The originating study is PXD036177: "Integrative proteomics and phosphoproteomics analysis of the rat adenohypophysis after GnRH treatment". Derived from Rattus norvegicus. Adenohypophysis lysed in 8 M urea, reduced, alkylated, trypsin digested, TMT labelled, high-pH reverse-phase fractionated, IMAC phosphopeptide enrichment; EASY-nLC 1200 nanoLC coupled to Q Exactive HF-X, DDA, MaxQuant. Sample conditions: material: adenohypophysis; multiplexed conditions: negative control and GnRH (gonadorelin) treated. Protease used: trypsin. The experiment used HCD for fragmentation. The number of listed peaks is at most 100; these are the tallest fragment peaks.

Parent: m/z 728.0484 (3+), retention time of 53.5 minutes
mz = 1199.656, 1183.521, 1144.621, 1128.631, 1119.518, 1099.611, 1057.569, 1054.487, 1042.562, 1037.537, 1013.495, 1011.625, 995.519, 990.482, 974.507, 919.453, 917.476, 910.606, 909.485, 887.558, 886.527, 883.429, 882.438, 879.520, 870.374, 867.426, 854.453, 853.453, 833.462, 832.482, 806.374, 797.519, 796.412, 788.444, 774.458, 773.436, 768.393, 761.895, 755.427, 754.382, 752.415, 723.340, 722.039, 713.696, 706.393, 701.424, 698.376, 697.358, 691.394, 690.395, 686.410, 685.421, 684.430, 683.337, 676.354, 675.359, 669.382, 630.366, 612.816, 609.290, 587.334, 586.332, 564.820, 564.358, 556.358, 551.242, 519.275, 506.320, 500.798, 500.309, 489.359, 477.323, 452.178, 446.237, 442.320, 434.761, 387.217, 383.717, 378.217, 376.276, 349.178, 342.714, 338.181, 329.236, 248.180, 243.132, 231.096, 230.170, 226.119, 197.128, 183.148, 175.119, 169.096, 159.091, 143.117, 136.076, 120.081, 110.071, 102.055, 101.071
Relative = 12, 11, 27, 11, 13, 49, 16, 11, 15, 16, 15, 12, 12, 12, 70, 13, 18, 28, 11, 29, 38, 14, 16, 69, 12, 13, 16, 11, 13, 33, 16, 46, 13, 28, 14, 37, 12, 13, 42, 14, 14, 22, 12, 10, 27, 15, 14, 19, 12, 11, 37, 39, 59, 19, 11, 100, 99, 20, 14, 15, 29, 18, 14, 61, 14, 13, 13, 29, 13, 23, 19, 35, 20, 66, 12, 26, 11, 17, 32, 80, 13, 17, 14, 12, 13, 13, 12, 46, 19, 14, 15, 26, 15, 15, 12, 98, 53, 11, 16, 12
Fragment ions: 102.055 is Imm-E, 136.076 is Imm-Y, 175.119 is y1+, 230.170 is whole tag, 349.178 is y3+, 446.237 is y4+, 587.334 is b4+, 609.290 is y5+, 669.382 is b5-NH3+, 686.410 is b5+, 722.039 is p-H2O+++, 723.340 is y6+, 755.427 is b6-H2O+, 773.436 is b6+, 806.374 is y7-CH4SO+, 870.374 is y7+, 886.527 is b7+, 1054.487 is y9+, 1128.631 is b9+, 1183.521 is y10+
Call: (+229.16)-NSGVVSLIEALM(+15.99)NYPSSR (strong)
Chemical formula: C91[13C]4H157N24[15N]O31S
Theoretical neutral mass: 2181.1303 Da
Explained intensity: 27%
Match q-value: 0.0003
Protein match: G protein-coupled receptor associated sorting protein 2 (Gprasp2, D4A542)
Protein positions: 636-653
Organism: Rattus norvegicus